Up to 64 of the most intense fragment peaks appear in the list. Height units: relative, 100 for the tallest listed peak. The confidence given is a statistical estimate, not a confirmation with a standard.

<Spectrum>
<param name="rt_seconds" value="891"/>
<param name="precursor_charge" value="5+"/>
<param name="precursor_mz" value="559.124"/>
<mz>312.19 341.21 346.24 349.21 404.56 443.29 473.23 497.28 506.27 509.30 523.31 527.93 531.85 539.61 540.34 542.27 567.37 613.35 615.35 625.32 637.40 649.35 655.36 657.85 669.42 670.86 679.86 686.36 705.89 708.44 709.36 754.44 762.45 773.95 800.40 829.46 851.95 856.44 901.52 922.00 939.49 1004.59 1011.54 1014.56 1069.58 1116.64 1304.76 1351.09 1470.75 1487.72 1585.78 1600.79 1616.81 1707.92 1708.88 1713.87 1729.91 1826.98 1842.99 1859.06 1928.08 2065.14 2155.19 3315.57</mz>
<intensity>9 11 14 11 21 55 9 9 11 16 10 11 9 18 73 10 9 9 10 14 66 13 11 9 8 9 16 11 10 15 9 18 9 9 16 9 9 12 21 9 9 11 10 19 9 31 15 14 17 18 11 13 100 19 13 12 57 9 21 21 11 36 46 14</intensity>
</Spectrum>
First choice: KYKDIIRQPSEEEIIKLAPPPKKA
Est. probability: 99%
Elemental formula: C128H215N33O36 | Calculated mass: 2790.6008 Da | Share of listed intensity explained: 53% | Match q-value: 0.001 | From protein: Astrocytic phosphoprotein PEA-15 (Pea15, Q5U318) | Residues: 107-130 | Order not shown by the fragments: K1-Q8, P9-S10, K16-L17
Peak assignments: 1616.81 b13 | 540.34 y5 | 637.40 y6 | 1729.91 b14 | 443.29 y4 | 2155.19 b18 | 1842.99 b15 | 901.52 b23+++ | 539.61 b13+++ | 1470.75 b12-NH3 | 800.40 b13-NH3++ | 679.86 b11++ | 708.44 y7 | 346.24 y3 | 856.44 b14-H2O++ | 349.21 b8+++ | 615.35 b10++ | 523.31 b8++ | 670.86 b11-H2O++ | 531.85 y10++ | 922.00 b15++ | 1069.58 b18-NH3++

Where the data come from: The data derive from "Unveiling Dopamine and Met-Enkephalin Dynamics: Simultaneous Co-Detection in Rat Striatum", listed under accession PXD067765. This sample is of Rattus norvegicus origin. Fast-scan cyclic voltammetry at carbon microelectrodes was used to co-detect dopamine and met-enkephalin release in rat striatal slices under electrical stimulation of varying parameters. Peptides released from slices were captured on C18 microbeads and analysed by mass spectrometry to validate the enkephalin signals. Recorded for this sample: material: striatal slice releasate; extract: C18 microbead capture. The workflow contained no protease digestion step. Acquisition instrument: timsTOF Pro 2.